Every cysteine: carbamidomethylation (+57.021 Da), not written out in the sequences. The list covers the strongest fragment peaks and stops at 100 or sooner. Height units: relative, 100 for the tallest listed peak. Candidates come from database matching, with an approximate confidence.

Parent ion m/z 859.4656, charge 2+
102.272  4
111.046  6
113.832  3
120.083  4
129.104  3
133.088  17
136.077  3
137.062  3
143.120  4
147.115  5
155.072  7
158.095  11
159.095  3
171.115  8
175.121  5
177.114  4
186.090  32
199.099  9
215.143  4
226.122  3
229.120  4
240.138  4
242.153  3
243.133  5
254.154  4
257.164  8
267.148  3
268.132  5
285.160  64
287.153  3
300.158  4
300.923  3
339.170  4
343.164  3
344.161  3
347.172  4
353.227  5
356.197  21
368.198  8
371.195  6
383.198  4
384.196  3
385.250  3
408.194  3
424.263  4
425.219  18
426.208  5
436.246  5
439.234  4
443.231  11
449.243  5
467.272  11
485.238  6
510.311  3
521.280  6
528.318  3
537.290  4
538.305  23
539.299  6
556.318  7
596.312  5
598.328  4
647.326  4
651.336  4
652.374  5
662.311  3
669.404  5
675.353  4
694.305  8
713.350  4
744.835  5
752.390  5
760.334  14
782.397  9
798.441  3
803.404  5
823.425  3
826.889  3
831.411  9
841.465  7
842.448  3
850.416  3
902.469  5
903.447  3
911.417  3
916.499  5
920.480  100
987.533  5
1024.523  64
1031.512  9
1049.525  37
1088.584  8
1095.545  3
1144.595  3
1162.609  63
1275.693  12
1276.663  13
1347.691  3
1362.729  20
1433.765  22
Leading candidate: NAVASILEPATNTTSTK (prob. 99%)
Mods: none
Formula: C72H124N20O28
Theoretical neutral mass: 1716.8894 Da
Error: +15.9 ppm
Intensity explained: 60%
Bonds covered: 13 of 16
Protein: Foldase protein PrsA (prsA, A0A2R7ZZ56)
Taxon: Carnobacterium divergens
Measured neutral mass: 1716.917 Da
Stretches of unproven order: N1-A2, T14-T16
Annotated peaks:
920.480 → y9+
285.160 → b3+
1162.609 → y11+
1049.525 → y10+
186.090 → b2+
538.305 → b6-H2O+
1433.765 → y14+
356.197 → b4+
1362.729 → y13+
425.219 → b5-H2O+
1275.693 → y12+
158.095 → a2+
443.231 → b5+
1031.512 → y10-H2O+
257.164 → a3+
171.115 → AV internal
556.318 → b6+
485.238 → PATNT internal
268.132 → b3-NH3+
652.374 → b7-NH3+
902.469 → y9-H2O+
147.115 → y1+
669.404 → b7+
752.390 → y7+
426.208 → b5-NH3+
436.246 → y4+
651.336 → y6+
537.290 → y5+
143.120 → AV-CO internal
339.170 → b4-NH3+
385.250 → ASIL internal
798.441 → b8+
267.148 → b3-H2O+
528.318 → a6+
823.425 → y8+
903.447 → y9-NH3+
129.104 → y1-H2O+
242.153 → AVA internal
1144.595 → y11-H2O+
384.196 → PATN internal

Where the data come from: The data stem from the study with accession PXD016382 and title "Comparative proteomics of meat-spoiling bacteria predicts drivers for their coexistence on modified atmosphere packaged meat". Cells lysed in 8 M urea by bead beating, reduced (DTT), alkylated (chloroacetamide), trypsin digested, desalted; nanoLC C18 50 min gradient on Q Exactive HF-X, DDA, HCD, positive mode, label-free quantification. Recorded for this sample: material: bacterial cells; medium: meat simulation medium; time: exponential growth phase. Enzyme used for proteolysis: trypsin. Instrument: Q Exactive HF-X; fragmentation: HCD.